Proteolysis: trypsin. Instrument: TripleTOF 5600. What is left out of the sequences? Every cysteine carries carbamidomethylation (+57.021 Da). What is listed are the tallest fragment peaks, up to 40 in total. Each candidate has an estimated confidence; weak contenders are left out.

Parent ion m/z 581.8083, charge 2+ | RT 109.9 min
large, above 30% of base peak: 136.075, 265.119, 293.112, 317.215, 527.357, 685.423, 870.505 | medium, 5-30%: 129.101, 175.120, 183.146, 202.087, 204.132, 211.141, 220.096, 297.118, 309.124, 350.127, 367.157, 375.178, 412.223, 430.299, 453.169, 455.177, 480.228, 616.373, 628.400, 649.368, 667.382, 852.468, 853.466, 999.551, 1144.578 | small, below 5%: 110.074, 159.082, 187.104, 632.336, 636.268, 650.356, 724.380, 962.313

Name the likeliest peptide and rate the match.
1. YEGQGTPLLGK, probability 0.99

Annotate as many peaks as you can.
129.101 y1-H2O, 136.075 imm. Y, 187.104 y2-NH3, 204.132 y2, 265.119 a2, 293.112 b2, 317.215 y3, 430.299 y4, 527.357 y5, 628.400 y6, 636.268 b6, 685.423 y7, 853.466 y9-NH3, 870.505 y9, 999.551 y10

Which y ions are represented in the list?
y2, y3, y4, y5, y6, y7, y9 and y10.

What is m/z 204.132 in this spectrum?
That peak, m/z 204.132, is y2: the last 2 residues (GK), charge 1+.

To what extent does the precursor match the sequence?
The theoretical value, m/z 581.8088, yields a relative error of -0.8 ppm.